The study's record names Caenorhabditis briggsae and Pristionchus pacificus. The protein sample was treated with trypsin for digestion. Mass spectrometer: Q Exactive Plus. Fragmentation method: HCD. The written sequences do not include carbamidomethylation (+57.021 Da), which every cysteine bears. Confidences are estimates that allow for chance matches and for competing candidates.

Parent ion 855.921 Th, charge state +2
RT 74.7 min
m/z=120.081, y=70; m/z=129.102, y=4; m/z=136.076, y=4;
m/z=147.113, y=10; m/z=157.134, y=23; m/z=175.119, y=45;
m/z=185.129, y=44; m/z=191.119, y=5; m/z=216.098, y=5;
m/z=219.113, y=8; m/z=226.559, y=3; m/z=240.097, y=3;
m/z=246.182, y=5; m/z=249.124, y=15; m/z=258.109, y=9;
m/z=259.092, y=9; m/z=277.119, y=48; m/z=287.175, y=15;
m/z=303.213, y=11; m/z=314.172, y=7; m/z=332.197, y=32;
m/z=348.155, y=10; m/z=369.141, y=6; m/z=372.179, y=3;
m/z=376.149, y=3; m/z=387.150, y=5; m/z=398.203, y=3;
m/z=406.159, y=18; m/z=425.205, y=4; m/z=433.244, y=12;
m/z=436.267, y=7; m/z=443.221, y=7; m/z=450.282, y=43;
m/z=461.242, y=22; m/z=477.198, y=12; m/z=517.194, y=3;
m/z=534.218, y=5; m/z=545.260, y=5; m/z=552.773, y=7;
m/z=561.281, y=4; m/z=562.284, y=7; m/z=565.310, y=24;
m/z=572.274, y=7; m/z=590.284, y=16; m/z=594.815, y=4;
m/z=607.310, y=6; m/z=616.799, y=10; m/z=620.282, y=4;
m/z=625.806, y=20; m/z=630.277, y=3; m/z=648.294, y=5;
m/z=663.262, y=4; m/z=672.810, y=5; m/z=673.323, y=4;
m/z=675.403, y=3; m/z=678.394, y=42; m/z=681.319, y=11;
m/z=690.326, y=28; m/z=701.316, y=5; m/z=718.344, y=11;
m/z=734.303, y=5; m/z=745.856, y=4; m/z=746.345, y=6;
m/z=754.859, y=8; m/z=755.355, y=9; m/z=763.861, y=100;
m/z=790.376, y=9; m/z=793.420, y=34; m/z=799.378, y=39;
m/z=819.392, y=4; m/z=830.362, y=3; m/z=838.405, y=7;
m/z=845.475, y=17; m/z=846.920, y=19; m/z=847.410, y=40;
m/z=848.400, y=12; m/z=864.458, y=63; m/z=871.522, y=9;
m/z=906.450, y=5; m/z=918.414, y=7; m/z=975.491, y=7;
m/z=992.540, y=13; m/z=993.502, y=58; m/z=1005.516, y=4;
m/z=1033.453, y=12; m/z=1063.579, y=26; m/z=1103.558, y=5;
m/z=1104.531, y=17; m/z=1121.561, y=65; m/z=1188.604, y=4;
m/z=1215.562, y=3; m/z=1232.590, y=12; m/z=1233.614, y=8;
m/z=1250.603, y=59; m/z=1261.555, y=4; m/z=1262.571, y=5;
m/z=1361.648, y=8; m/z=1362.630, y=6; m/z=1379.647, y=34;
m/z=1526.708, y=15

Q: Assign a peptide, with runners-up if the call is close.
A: LAFEEQEADLDFKR
Probability: 0.99

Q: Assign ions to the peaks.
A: y1 at 175.119, y2 at 303.213, y3 at 450.282, y4 at 565.310, y5 at 678.394, y6 at 793.420, y7 at 864.458, y8 at 993.502, y9 at 1121.561, y9++ at 561.281, y10 at 1250.603, y10++ at 625.806, y11 at 1379.647, y11++ at 690.326, y12 at 1526.708, y12++ at 763.861, y13++ at 799.378, b2 at 185.129, b3 at 332.197, b4 at 461.242, b5 at 590.284, b6 at 718.344, b8 at 918.414, b9 at 1033.453, b11 at 1261.555, y8-H2O at 975.491, y9-H2O at 1103.558, y9-NH3 at 1104.531, y9-NH3++ at 552.773, y10-H2O at 1232.590, y10-H2O++ at 616.799, y11-NH3 at 1362.630, y11-H2O++ at 681.319, y12-H2O++ at 754.859, y12-NH3++ at 755.355, y13-H2O++ at 790.376, b5-H2O at 572.274, b6-NH3 at 701.316, b7-NH3 at 830.362, a2 at 157.134, a4 at 433.244, a5 at 562.284, prec-H2O++ at 846.920, prec-NH3++ at 847.410, int(AF-CO) at 191.119, int(AF) at 219.113, int(EQ-H2O) at 240.097, int(FE-CO) at 249.124, int(EQ) at 258.109, int(EE) at 259.092, int(FE) at 277.119, int(AFE) at 348.155, int(EEQ-H2O) at 369.141, int(EEQ) at 387.150, int(FEE) at 406.159, int(AFEE) at 477.198, int(FEEQ) at 534.218, imm. F at 120.081

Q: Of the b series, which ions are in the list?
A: b2, b3, b4, b5, b6, b8, b9 and b11.

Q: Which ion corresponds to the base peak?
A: That's y12++ at m/z 763.861, in other words the last 12 residues (FEEQEADLDFKR), charge 2+.

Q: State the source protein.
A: Uncharacterized protein (WBGene00112426, A0A2A6CCN8, Pristionchus pacificus), residues 333 to 346.

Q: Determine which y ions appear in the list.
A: y1, y2, y3, y4, y5, y6, y7, y8, y9, y10, y11, y12 and y13.